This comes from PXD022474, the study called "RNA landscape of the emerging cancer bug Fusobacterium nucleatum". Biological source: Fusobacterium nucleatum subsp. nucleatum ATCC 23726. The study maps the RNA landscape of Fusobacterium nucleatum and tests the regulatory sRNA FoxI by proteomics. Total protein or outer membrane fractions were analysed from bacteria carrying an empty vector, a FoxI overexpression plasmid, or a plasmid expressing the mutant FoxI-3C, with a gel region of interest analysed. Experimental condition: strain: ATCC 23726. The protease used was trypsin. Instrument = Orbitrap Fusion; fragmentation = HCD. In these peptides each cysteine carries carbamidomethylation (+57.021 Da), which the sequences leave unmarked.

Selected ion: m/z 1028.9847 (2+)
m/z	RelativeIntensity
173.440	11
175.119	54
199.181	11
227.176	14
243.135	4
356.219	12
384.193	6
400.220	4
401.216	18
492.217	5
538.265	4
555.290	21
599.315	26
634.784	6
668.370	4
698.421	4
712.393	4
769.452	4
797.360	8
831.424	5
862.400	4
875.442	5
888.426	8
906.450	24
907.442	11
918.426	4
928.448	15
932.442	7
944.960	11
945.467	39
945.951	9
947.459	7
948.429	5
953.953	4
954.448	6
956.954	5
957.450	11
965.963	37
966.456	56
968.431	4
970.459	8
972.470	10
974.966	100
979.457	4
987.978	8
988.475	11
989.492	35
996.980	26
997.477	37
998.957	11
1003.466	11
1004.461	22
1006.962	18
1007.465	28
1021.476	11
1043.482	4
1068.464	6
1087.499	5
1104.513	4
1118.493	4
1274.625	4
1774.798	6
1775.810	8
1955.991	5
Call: ILELM[+15.9949]EAVDNYIPTPER plus a calcium ion in place of two protons (+37.947 Da), site not determined
Probability: 90%
From protein: Elongation factor Tu (tuf, Q8R603) | Organism: Fusobacterium nucleatum | Precursor neutral mass: 2055.955 Da
Fragment ions: 175.119 [y1 +R] | 401.216 [y3 +PE] | 599.315 [y5 +PT] | 712.393 [y6 +I] | 989.492 [y8 +NY] | 1104.513 [y9 +D] | 1274.625 [y11 +AV] | 227.176 [b2 +IL] | 1068.464 [b9] | 384.193 [y3-NH3] | 972.470 [y8-NH3] | 1087.499 [y9-NH3] | 1004.461 [b9-CH4SO] | 199.181 [a2] | 996.980 [precursor-CH4SO 2+] | 997.477 [precursor-CH4SO 2+ 13C]